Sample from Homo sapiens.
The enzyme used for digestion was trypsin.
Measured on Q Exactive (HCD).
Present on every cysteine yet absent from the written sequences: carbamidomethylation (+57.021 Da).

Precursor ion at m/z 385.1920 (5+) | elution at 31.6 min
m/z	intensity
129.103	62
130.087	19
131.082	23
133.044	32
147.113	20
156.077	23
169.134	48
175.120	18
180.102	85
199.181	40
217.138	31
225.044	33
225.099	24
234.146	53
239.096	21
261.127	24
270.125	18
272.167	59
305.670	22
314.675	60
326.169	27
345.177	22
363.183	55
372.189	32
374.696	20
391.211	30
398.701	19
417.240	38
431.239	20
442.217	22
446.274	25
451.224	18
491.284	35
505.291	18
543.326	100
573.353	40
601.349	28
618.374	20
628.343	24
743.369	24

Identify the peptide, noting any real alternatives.
LM[Oxidation]SFRPICSAN[Deamidated]HKESK
Probability: 98%

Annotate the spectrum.
129.103: y1-H2O; 130.087: y1-NH3; 133.044: Imm-C(cam); 147.113: y1; 234.146: y2; 261.127: b2; 305.670: y5-H2O^2; 314.675: y5^2; 326.169: b5^2; 345.177: y3-H2O; 372.189: y6^2; 374.696: b6^2; 391.211: internal SFR; 398.701: y7-H2O^2; 431.239: b7^2; 442.217: y8-H2O^2; 451.224: y8^2; 491.284: y4; 628.343: y5; 743.369: y6